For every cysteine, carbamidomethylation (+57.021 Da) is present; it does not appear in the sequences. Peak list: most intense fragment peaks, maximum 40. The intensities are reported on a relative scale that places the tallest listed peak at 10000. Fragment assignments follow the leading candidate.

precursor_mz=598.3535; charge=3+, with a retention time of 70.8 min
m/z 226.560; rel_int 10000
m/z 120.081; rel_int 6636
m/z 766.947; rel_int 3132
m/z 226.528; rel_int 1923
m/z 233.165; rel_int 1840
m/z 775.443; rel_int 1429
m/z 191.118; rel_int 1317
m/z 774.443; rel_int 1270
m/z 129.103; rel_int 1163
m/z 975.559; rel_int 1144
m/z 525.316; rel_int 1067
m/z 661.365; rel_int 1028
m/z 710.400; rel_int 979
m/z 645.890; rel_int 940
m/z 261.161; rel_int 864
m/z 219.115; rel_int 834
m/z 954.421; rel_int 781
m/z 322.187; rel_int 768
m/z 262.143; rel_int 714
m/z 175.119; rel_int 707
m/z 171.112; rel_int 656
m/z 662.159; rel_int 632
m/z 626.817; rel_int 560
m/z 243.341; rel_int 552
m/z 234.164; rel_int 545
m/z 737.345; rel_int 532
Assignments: 120.081 = immonium F; 175.119 = y1; 233.165 = a2; 261.161 = b2; 525.316 = y5; 645.890 = y12^2; 710.400 = y13^2; 766.947 = y14^2
Candidates, best first: {"FLLETRPGQILPVGPR": "90%"}
Mods: none
Cleavages seen: 5 of 15
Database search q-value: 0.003
Measured neutral mass: 1792.039 Da
Residues whose order the peaks leave open: F1-L2, T5-L11, P12-P15

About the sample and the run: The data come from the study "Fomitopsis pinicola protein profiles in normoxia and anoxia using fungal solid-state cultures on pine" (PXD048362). The biological source of the sample is Fomitopsis pinicola. Enzymatic digestion was performed using trypsin. Measured on Orbitrap Exploris 480.